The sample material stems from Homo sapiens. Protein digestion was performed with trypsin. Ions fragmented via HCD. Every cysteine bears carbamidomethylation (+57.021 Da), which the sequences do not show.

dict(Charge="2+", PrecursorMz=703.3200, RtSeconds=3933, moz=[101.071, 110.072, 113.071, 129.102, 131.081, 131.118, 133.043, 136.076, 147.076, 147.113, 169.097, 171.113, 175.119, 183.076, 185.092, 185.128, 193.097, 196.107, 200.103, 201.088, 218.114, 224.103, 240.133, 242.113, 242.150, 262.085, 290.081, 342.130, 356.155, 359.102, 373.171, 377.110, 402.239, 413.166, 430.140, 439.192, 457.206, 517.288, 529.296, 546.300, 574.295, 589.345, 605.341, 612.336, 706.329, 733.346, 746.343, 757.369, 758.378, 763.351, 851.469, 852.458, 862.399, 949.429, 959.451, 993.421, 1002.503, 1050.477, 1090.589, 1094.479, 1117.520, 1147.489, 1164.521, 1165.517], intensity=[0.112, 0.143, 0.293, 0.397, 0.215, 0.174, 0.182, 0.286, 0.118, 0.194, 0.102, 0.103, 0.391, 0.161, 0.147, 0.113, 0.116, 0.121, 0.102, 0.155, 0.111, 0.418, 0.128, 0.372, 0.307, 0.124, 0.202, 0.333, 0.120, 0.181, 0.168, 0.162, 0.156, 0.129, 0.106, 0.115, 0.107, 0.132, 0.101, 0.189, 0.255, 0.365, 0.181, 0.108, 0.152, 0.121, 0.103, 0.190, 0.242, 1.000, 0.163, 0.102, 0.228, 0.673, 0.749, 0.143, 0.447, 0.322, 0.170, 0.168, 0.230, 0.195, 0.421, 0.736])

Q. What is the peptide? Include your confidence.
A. (+42.01)-AQNTWGCGNSLR (secure, 99%)

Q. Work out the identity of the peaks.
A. 763.351 [y7], 949.429 [y8], 1164.521 [y10], 224.103 [b2-H2O], 175.119 [y1], 242.113 [b2], 1050.477 [y9], 1147.489 [y10-NH3], 546.300 [y5], 133.043 [C(cam) immonium], 373.171 [y7-H2O^2+], 706.329 [y6], 356.155 [b3], 439.192 [b4-H2O], 101.071 [Q immonium], 457.206 [b4]